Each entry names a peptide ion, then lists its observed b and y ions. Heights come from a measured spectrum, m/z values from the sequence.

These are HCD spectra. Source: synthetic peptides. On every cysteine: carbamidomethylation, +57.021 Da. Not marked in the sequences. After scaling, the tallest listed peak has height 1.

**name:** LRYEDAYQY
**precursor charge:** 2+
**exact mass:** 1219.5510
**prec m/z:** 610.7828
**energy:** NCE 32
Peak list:
(182.08 0.26) [y1]
(270.19 0.03) [b2]
(310.14 0.05) [y2]
(339.17 0.02) [b5²⁺]
(374.68 0.03) [b6²⁺]
(562.30 0.06) [b4]
(677.33 0.62) [b5]
(748.36 1.00) [b6]
(911.43 0.56) [b7]
(1039.48 0.20) [b8]

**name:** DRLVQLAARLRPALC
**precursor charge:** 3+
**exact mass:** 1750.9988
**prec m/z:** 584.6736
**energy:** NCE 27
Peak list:
(179.05 1.00) [y1]
(272.14 0.15) [b2]
(292.13 0.23) [y2]
(306.68 0.08) [b5²⁺]
(460.22 0.31) [y4]
(512.31 0.15) [b9²⁺]
(612.35 0.15) [b5]
(616.32 0.08) [y5]
(634.87 0.23) [y11²⁺]
(646.90 0.23) [b11²⁺]
(684.40 0.31) [y12²⁺]
(729.41 0.08) [y6]
(740.94 0.62) [y13²⁺]

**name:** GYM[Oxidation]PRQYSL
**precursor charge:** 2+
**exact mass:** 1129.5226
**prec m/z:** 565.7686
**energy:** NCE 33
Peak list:
(132.10 0.11) [y1]
(219.13 0.17) [y2]
(221.09 0.20) [b2]
(368.13 0.08) [b3]
(382.21 0.03) [y6²⁺]
(455.73 0.02) [y7²⁺]
(621.28 0.02) [b5]
(666.36 0.03) [y5]
(749.34 0.07) [b6]
(763.41 1.00) [y6]
(910.45 0.20) [y7]
(912.40 0.10) [b7]
(999.44 0.05) [b8]

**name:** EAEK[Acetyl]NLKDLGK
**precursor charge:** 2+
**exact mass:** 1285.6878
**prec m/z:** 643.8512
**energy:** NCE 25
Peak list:
(147.11 0.21) [y1]
(201.09 0.06) [b2]
(204.13 0.52) [y2]
(317.22 1.00) [y3]
(330.13 0.06) [b3]
(432.25 0.28) [y4]
(479.29 0.29) [y8²⁺]
(500.24 0.06) [b4]
(543.81 0.55) [y9²⁺]
(560.34 0.21) [y5]
(579.33 0.36) [y10²⁺]
(614.28 0.04) [b5]
(673.42 0.16) [y6]
(727.36 0.14) [b6]
(787.47 0.40) [y7]
(957.57 0.25) [y8]
(970.48 0.69) [b8]
(1083.57 0.33) [b9]
(1086.62 0.17) [y9]
(1140.59 0.17) [b10]

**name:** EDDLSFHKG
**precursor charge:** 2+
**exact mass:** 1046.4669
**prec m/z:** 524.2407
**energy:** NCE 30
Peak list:
(204.13 0.37) [y2]
(245.08 0.11) [b2]
(288.15 0.02) [y5²⁺]
(341.19 0.43) [y3]
(344.69 0.18) [y6²⁺]
(360.10 0.26) [b3]
(402.21 0.21) [y7²⁺]
(459.72 0.14) [y8²⁺]
(473.19 0.02) [b4]
(486.72 0.02) [b8²⁺]
(488.26 0.30) [y4]
(560.22 0.02) [b5]
(575.29 1.00) [y5]
(688.38 0.23) [y6]
(803.40 0.30) [y7]
(844.35 0.02) [b7]
(918.43 0.10) [y8]

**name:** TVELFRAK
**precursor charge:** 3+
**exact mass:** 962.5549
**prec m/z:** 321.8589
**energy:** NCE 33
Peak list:
(147.11 0.85) [y1]
(201.12 0.34) [b2]
(218.15 0.12) [y2]
(261.16 0.09) [y4²⁺]
(317.71 0.08) [y5²⁺]
(374.25 0.27) [y3]
(521.32 1.00) [y4]
(634.40 0.56) [y5]
(746.42 0.07) [b6]
(763.45 0.33) [y6]

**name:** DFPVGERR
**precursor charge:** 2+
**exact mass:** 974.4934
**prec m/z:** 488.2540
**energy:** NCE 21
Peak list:
(175.12 0.02) [y1]
(331.22 0.08) [y2]
(357.21 0.14) [y6²⁺]
(430.74 1.00) [y7²⁺]
(645.29 0.04) [b6]
(713.41 0.02) [y6]
(801.39 0.01) [b7]

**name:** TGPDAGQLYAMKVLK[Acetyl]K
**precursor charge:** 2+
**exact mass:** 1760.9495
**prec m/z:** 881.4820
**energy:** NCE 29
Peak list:
(147.11 0.24) [y1]
(317.22 0.69) [y2]
(371.16 0.29) [b4]
(430.30 0.39) [y3]
(442.19 0.25) [b5]
(499.21 0.04) [b6]
(529.37 0.21) [y4]
(627.27 0.16) [b7]
(657.47 0.22) [y5]
(660.89 0.19) [y11²⁺]
(696.41 0.47) [y12²⁺]
(740.36 0.22) [b8]
(788.51 0.27) [y6]
(802.45 1.00) [y14²⁺]
(808.43 0.07) [b15²⁺]
(830.96 0.30) [y15²⁺]
(859.54 0.54) [y7]
(1022.61 0.81) [y8]
(1135.69 0.54) [y9]
(1233.59 0.05) [b12]
(1263.75 0.23) [y10]
(1320.77 0.74) [y11]
(1332.66 0.17) [b13]
(1391.81 0.25) [y12]
(1445.75 0.09) [b14]
(1506.83 0.05) [y13]

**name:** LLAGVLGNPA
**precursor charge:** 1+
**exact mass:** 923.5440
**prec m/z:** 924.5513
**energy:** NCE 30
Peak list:
(187.11 0.96) [y2]
(227.18 0.18) [b2]
(298.21 0.07) [b3]
(301.15 0.17) [y3]
(355.23 0.40) [b4]
(358.17 0.06) [y4]
(454.30 1.00) [b5]
(471.26 0.17) [y5]
(567.39 0.21) [b6]
(624.41 0.18) [b7]
(738.45 0.26) [b8]

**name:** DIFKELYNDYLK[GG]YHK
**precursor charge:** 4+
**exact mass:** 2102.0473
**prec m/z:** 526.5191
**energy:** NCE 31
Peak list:
(147.11 0.12) [y1]
(229.12 0.26) [b2]
(284.17 0.09) [y2]
(345.19 0.04) [y4²⁺]
(376.19 0.04) [b3]
(401.73 0.10) [y5²⁺]
(447.24 0.20) [y3]
(453.22 0.02) [y9³⁺]
(455.24 0.07) [b7²⁺]
(483.26 0.25) [y6²⁺]
(504.28 0.04) [b4]
(512.26 0.03) [b8²⁺]
(540.78 0.26) [y7²⁺]
(569.77 0.01) [b9²⁺]
(576.63 0.23) [y12³⁺]
(597.80 0.50) [y8²⁺]
(625.65 1.00) [y13³⁺]
(633.32 0.18) [b5]
(663.35 0.03) [y14³⁺]
(679.33 0.34) [y9²⁺]
(689.37 0.31) [y4]
(735.87 0.22) [y10²⁺]
(746.41 0.22) [b6]
(800.39 0.60) [y11²⁺]
(802.46 0.25) [y5]
(864.44 0.11) [y12²⁺]
(909.47 0.04) [b7]
(965.52 0.10) [y6]
(1080.55 0.06) [y7]
(1194.59 0.04) [y8]
(1357.65 0.01) [y9]

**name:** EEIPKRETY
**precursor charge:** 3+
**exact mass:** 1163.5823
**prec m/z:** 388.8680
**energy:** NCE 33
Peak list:
(182.08 0.12) [y1]
(259.09 0.02) [b2]
(283.13 0.03) [y2]
(348.69 0.03) [y5²⁺]
(397.21 1.00) [y6²⁺]
(453.76 0.04) [y7²⁺]
(568.27 0.13) [y4]
(696.37 0.39) [y5]
(793.42 0.28) [y6]

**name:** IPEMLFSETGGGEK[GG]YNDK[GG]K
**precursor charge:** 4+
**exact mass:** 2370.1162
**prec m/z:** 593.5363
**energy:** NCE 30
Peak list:
(147.11 0.20) [y1]
(211.14 0.09) [b2]
(340.19 0.07) [b3]
(389.25 0.43) [y2]
(475.56 0.08) [y11³⁺]
(504.28 0.19) [y3]
(512.26 0.09) [y6²⁺]
(576.79 0.16) [y7²⁺]
(584.31 0.58) [b5]
(605.30 0.38) [y8²⁺]
(618.32 0.45) [y4]
(633.81 0.47) [y9²⁺]
(634.31 0.28) [y15³⁺]
(662.32 1.00) [y10²⁺]
(712.84 0.80) [y11²⁺]
(731.38 0.23) [b6]
(753.35 0.10) [y18³⁺]
(777.36 0.11) [y12²⁺]
(781.38 0.38) [y5]
(818.41 0.14) [b7]
(820.88 0.19) [y13²⁺]
(947.45 0.20) [b8]
(1023.52 0.10) [y6]